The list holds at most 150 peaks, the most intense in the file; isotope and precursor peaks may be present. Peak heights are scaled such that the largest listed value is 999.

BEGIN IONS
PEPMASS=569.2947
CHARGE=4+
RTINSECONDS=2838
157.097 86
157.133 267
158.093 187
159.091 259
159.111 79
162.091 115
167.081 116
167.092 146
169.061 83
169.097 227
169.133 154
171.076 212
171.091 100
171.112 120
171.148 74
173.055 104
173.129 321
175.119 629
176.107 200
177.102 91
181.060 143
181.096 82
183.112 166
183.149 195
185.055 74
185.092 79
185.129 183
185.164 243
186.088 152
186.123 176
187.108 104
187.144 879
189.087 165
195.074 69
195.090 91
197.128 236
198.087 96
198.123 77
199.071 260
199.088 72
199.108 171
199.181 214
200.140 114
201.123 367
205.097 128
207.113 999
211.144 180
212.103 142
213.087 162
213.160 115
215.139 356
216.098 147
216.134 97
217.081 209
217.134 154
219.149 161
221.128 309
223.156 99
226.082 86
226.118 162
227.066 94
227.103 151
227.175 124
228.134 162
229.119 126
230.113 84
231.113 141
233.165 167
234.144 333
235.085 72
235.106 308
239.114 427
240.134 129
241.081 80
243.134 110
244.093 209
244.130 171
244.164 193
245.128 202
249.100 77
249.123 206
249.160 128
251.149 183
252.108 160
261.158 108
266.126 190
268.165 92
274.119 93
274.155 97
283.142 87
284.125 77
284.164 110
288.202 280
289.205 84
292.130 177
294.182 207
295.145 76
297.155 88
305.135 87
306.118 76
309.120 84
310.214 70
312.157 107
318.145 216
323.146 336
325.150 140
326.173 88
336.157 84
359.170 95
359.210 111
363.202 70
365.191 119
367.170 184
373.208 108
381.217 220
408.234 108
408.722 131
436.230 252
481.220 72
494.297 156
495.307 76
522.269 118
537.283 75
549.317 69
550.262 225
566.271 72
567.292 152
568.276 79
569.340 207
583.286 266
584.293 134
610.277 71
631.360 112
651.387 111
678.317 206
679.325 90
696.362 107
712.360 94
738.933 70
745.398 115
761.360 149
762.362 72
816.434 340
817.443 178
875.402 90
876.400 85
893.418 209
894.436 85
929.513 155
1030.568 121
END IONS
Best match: ESITHQTNVSFTIANHLFSK, 0.90
Chemical formula: C101H156N28O32 | Calculated mass: 2273.1440 Da | Residues whose order the peaks leave open: E1-S2, I3-F11, S19-K20
Marked peaks: 189.087 a(2)+; 199.071 b(2)-H2O+; 216.134 y(2)-H2O+; 217.081 b(2)+; 234.144 y(2)+; 312.157 b(3)-H2O+; 363.202 y(3)-H2O+; 373.208 y(6)++; 381.217 y(3)+; 408.722 y(7)++; 494.297 y(4)+; 550.262 b(5)-H2O+; 631.360 y(5)+; 678.317 b(6)-H2O+; 679.325 b(6)-H2O+ isotope; 745.398 y(6)+; 816.434 y(7)+; 817.443 y(7)+ isotope; 893.418 b(8)-H2O+; 929.513 y(8)+; 1030.568 y(9)+

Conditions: Proteolytic enzyme: trypsin. The experiment used HCD for fragmentation.